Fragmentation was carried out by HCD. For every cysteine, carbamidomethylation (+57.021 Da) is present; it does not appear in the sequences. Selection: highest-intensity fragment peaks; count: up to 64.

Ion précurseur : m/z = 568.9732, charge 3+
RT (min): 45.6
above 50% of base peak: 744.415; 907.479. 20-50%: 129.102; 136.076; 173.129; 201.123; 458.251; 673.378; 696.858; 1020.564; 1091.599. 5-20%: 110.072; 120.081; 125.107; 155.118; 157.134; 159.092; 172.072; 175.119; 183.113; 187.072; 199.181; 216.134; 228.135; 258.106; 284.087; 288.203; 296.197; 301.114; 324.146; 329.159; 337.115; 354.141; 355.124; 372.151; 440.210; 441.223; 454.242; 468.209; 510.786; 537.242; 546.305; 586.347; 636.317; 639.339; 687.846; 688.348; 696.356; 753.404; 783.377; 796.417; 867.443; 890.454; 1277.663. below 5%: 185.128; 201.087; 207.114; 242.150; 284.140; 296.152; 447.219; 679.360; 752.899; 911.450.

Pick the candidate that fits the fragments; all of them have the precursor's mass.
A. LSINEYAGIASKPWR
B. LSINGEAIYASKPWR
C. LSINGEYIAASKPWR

LSINGEAIYASKPWR, candidate B. Ion matches (b and y): 11 for A, 17 for B and 14 for C.

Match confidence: firm, 99%
Explained peaks: 136.076 [immonium Y] | 157.134 [AI-CO internal] | 159.092 [immonium W] | 172.072 [NG internal] | 173.129 [a2] | 175.119 [y1] | 183.113 [b2-H2O] | 185.128 [AI internal] | 187.072 [GE internal] | 201.087 [EA internal] | 201.123 [b2] | 216.134 [SK internal] | 228.135 [IN internal] | 258.106 [GEA internal] | 284.140 [PW internal] | 296.197 [b3-H2O] | 301.114 [NGE internal] | 372.151 [NGEA internal] | 441.223 [y3-NH3] | 454.242 [y7++] | 458.251 [y3] | 510.786 [y8++] | 546.305 [y9++] | 586.347 [y4] | 639.339 [y11++] | 673.378 [y5] | 687.846 [y12-NH3++] | 688.348 [y12-NH3++ isotope] | 696.356 [y12++] | 696.858 [y12++ isotope] | 744.415 [y6] | 752.899 [y13++] | 753.404 [y13++ isotope] | 796.417 [y14++] | 890.454 [y7-NH3] | 907.479 [y7] | 1020.564 [y8] | 1091.599 [y9] | 1277.663 [y11]